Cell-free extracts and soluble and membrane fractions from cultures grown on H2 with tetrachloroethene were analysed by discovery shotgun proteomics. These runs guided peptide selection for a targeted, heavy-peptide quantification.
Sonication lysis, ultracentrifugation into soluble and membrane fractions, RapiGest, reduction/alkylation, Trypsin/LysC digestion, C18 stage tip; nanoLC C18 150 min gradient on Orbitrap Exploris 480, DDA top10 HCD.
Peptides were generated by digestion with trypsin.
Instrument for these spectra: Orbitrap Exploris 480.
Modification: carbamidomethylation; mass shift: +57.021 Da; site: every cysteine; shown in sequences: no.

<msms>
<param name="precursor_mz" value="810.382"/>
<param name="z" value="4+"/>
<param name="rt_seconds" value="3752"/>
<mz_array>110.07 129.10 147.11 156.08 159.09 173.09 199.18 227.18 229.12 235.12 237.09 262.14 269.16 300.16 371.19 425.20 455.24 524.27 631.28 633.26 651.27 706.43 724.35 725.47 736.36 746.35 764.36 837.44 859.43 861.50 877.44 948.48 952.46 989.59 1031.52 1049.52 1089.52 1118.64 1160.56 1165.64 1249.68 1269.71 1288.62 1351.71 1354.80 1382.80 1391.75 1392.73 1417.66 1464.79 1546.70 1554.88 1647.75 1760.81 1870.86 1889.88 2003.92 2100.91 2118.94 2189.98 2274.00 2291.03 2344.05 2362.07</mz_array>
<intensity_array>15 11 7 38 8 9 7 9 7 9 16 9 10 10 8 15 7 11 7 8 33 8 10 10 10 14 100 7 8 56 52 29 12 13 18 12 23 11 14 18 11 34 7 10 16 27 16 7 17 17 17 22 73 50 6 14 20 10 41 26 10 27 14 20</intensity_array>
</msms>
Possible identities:
* HPETGEILATADNEITEEQAHDIAEVYDK 0.99
Formula: C138H212N36O54 | Explained intensity: 62% | Measured neutral mass: 3237.499 Da | Residues whose order the peaks leave open: H1-P2, E3-E6, E14-I15, A24-E25
Labelled peaks:
m/z 147.11: y1
m/z 262.14: y2
m/z 425.20: y3
m/z 524.27: y4
m/z 724.35: y6
m/z 837.44: y7
m/z 952.46: y8
m/z 1089.52: y9
m/z 1160.56: y10
m/z 1288.62: y11
m/z 1417.66: y12
m/z 1546.70: y13
m/z 1647.75: y14
m/z 1889.88: y16
m/z 2003.92: y17
m/z 2118.94: y18
m/z 2189.98: y19
m/z 2291.03: y20
m/z 2362.07: y21
m/z 235.12: b2
m/z 651.27: b6
m/z 764.36: b7
m/z 877.44: b8
m/z 948.48: b9
m/z 1049.52: b10
m/z 129.10: y1-H2O
m/z 2274.00: y20-NH3
m/z 2344.05: y21-H2O
m/z 633.26: b6-H2O
m/z 746.35: b7-H2O
m/z 859.43: b8-H2O
m/z 1031.52: b10-H2O
m/z 736.36: a7
m/z 173.09: int. AT
m/z 199.18: int. IL-CO
m/z 227.18: int. IL
m/z 229.12: int. DI
m/z 300.16: int. GEI